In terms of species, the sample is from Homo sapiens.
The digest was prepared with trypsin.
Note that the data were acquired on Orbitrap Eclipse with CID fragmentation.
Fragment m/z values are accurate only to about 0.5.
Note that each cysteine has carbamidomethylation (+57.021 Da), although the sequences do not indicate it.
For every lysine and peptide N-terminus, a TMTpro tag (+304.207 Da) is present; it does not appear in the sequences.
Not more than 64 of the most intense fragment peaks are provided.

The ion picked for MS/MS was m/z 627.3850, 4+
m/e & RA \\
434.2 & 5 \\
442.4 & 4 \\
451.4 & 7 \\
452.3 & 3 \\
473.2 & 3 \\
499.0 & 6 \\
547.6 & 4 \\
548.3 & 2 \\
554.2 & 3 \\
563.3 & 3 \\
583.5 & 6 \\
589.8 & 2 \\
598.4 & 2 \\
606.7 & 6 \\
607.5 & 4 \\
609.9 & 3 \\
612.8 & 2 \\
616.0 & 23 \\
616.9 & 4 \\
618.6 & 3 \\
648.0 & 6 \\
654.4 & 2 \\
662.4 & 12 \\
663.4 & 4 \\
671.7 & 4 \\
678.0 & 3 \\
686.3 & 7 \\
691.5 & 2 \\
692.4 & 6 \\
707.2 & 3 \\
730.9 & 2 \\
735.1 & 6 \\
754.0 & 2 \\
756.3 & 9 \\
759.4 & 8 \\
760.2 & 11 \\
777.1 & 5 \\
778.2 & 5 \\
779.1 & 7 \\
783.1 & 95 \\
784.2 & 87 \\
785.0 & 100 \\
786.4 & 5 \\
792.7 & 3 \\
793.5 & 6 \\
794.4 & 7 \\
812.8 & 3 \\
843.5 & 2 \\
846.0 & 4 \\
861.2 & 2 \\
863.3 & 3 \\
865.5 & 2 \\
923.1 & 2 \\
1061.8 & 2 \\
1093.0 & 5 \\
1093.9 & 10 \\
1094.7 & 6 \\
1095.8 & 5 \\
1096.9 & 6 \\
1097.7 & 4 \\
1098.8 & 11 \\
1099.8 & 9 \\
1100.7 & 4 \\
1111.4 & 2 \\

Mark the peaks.
y1 at 451.4, y1 isotope at 452.3, y8 3+ at 616.0, b3 at 662.4, b3 isotope at 663.4, b8 2+ at 756.3

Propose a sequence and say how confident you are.
1. ELDKAESEIKK - 99%

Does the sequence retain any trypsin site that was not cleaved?
2 missed: after K4 and K10.

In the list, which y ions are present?
y1 and y8.

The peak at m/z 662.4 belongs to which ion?
At m/z 662.4 the ion is b3, which denotes the first 3 residues (ELD), charge 1+.